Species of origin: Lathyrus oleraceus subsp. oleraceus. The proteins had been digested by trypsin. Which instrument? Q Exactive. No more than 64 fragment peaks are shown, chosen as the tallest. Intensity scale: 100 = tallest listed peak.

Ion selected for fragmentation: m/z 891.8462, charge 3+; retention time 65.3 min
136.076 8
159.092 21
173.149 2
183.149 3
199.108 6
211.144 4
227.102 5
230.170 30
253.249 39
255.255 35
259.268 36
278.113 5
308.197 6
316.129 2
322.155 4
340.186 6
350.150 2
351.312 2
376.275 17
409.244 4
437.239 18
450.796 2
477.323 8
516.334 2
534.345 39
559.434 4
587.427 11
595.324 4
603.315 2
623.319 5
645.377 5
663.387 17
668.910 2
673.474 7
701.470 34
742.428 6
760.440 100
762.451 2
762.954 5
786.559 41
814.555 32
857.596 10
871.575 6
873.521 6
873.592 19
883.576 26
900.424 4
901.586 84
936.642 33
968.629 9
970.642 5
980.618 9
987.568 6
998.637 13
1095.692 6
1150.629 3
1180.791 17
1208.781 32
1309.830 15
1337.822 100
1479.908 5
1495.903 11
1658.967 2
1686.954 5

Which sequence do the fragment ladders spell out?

The 3+ precursor ion, m/z 891.8462, has neutral mass 2672.517 Da.

y ions in order from the C-terminus, measured from water plus a proton (19.018):
y1 376.275: +357.257 = K(+229.16)
y2 477.323: +101.048 = T
y3 534.345: +57.022 = G
y4 663.387: +129.042 = E
y5 760.440: +97.053 = P
y6 873.521: +113.081 = L/I
y7 987.568: +114.047 = N
y8 1150.629: +163.061 = Y
Interval from the last y ion to the full peptide (MH+): 1522.90 = an unassigned stretch

b-ion series, N-terminus onward, starting at 1.007 (a proton):
b1 587.427: +586.420 = K(+229.16) with the terminal +229.16
b2 701.470: +114.043 = N
b3 814.555: +113.085 = L/I
b4 901.586: +87.031 = S
b5 998.637: +97.051 = P
b6 1095.692: +97.055 = P
b7 1208.781: +113.089 = L/I
b8 1337.822: +129.041 = E
b10 1686.954: +349.132 = a gap (could be W + Y, in either order)

From b 1337.822, y 1150.629 and the neutral mass: 186.08 = W

Record: peptide [TMT6plex]-K[TMT6plex]NISPPLEWYNLPEGTK[TMT6plex], matched; mass 2672.515 Da, calculated. Telling L from I takes more than these masses.

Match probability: 99%
Annotated peaks: 136.08 -> immonium Y; 159.09 -> immonium W; 183.15 -> int. PL-CO; 199.11 -> int. PE-CO; 211.14 -> int. PL; 227.10 -> int. PE; 230.17 -> intact tag; 278.11 -> int. YN; 308.20 -> int. PPL; 316.13 -> int. EW; 322.16 -> int. WY-CO; 340.19 -> int. PLE; 350.15 -> int. WY; 376.28 -> y1; 437.24 -> int. PPLE; 477.32 -> y2; 516.33 -> y3-H2O; 534.35 -> y3; 559.43 -> a1; 587.43 -> b1; 623.32 -> int. PPLEW; 645.38 -> y4-H2O; 663.39 -> y4; 673.47 -> a2; 701.47 -> b2; 742.43 -> y5-H2O; 760.44 -> y5; 762.45 -> b9(2+); 786.56 -> a3; 814.56 -> b3; 873.52 -> y6; 873.59 -> a4; 883.58 -> b4-H2O; 901.59 -> b4; 970.64 -> a5; 987.57 -> y7; 998.64 -> b5; 1095.69 -> b6; 1150.63 -> y8; 1208.78 -> b7; 1309.83 -> a8; 1337.82 -> b8; 1658.97 -> a10; 1686.95 -> b10